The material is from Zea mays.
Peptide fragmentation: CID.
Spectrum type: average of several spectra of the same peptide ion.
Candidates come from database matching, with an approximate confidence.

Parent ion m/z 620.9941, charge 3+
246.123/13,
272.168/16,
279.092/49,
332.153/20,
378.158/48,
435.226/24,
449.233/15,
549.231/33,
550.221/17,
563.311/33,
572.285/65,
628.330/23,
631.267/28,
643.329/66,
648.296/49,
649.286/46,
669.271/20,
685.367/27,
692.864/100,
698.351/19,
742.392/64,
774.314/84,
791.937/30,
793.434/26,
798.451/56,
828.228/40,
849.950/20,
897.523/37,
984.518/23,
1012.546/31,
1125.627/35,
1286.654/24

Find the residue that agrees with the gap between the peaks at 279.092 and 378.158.
Observed 99.066, residue mass 99.068, matched to valine (V).

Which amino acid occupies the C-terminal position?
R, arginine.

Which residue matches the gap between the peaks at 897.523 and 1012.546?
For a gap of 115.023, the match is aspartate (D), with residue mass 115.027.

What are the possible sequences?
1) YDVVVC(cam)LDVLIHYPR - secure

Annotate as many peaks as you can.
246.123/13 ?,
272.168/16 y2,
279.092/49 b2,
332.153/20 ?,
378.158/48 b3,
435.226/24 y3,
449.233/15 ?,
549.231/33 ?,
550.221/17 ?,
563.311/33 y9++,
572.285/65 y4,
628.330/23 ?,
631.267/28 ?,
643.329/66 y10++,
648.296/49 ?,
649.286/46 ?,
669.271/20 ?,
685.367/27 y5,
692.864/100 y11++,
698.351/19 ?,
742.392/64 y12++,
774.314/84 ?,
791.937/30 y13++,
793.434/26 ?,
798.451/56 y6,
828.228/40 ?,
849.950/20 ?,
897.523/37 y7,
984.518/23 ?,
1012.546/31 y8,
1125.627/35 y9,
1286.654/24 ?

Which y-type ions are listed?
y2, y3, y4, y5, y6, y7, y8, y9, y10, y11, y12 and y13.

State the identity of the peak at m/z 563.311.
The ion observed at m/z 563.311 is y9++. It represents the last 9 residues (LDVLIHYPR), charge 2+.